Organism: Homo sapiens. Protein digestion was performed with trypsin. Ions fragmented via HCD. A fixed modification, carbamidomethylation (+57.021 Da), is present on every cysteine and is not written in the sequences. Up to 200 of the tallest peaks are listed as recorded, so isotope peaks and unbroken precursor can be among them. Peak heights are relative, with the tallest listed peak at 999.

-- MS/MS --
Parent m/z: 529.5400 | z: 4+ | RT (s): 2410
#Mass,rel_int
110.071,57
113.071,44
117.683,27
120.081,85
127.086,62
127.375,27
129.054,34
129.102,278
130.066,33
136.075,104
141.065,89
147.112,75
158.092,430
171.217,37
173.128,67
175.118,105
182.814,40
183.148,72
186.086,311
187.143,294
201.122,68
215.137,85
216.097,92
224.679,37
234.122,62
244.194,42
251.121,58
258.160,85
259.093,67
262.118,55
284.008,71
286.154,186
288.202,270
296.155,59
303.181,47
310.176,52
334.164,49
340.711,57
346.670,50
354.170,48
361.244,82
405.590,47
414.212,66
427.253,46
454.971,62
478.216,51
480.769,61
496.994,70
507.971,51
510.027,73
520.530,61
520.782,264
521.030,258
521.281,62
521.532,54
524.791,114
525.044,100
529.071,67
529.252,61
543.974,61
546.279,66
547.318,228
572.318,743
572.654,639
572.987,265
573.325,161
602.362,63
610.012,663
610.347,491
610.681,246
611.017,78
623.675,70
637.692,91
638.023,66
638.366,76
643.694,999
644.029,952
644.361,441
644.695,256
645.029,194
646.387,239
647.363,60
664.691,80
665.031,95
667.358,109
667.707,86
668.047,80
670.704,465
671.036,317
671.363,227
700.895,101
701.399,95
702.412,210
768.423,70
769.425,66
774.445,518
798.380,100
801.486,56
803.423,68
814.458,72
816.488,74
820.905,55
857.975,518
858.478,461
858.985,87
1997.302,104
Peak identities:
* 175.118 = y1
* 288.202 = y2
* 803.423 = y6
* 700.895 = y11 2+
* 814.458 = y13 2+
* 857.975 = y14 2+
* 572.318 = y14 3+
* 610.012 = y15 3+
* 643.694 = y16 3+
* 186.086 = b2
* 158.092 = a2
* 524.791 = p-H2O 4+
* 173.128 = int(LS-CO)
* 187.143 = int(TL-CO)
* 201.122 = int(LS)
* 215.137 = int(TL)
* 216.097 = int(SQ)
* 259.093 = int(EE)
* 525.044 = p-H2O 4+ isotope
* 572.654 = y14 3+ isotope
* 572.987 = y14 3+ 2nd isotope
* 573.325 = y14 3+ 3rd isotope
* 610.347 = y15 3+ isotope
* 610.681 = y15 3+ 2nd isotope
* 611.017 = y15 3+ 3rd isotope
* 644.029 = y16 3+ isotope
* 644.361 = y16 3+ 2nd isotope
* 644.695 = y16 3+ 3rd isotope
* 701.399 = y11 2+ isotope
* 858.478 = y14 2+ isotope
* 858.985 = y14 2+ 2nd isotope
Leading candidate: NATLSQVLREAKEKEEIR at M+1
P(correct): 50%
Lower-ranked matches: N(+0.98)ATLSQVLREAKEKEEIR - 35%; something unlisted - 15%
The 1 Da shift has two readings: isotope or deamidation.
Organism: Homo sapiens
Precursor neutral mass: 2114.131 Da (M+1 peak)